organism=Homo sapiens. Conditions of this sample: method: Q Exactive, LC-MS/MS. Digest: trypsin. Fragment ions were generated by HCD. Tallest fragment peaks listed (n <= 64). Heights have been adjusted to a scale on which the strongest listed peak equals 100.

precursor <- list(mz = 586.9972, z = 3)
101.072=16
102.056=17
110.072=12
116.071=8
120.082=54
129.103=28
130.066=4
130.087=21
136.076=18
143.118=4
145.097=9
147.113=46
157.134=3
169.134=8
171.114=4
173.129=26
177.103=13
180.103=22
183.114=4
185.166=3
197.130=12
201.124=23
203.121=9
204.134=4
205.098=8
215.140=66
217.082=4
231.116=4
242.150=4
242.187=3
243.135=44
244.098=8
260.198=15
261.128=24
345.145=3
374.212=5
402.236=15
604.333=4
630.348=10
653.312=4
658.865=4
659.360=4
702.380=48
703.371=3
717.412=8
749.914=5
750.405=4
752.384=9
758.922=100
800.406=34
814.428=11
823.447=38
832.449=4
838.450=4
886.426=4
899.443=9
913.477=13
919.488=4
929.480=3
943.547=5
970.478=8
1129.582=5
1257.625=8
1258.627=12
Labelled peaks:
758.922	y13^2
215.140	a2
702.380	y12^2
147.113	y1
243.135	b2
823.447	y14^2
129.103	y1-H2O
173.129	int(LS-CO)
201.124	int(LS)
130.087	y1-NH3
102.056	Imm-E
101.072	Imm-Q
260.198	y2
814.428	y7-H2O
717.412	y6
749.914	y13-H2O^2
604.333	y5
658.865	y11^2
919.488	y8
217.082	int(SE)
183.114	int(LS-H2O)
750.405	y13-NH3^2
242.150	int(QL)
832.449	y7
345.145	int(SEQ)
242.187	y2-H2O
Putative IDs:
* LELSQRLSDLSEQLK, confident
Molecular formula: C75H131N21O27; Mass error: +9.9 ppm; Explained intensity: 59%; Bonds covered: 10 of 14; Species: Homo sapiens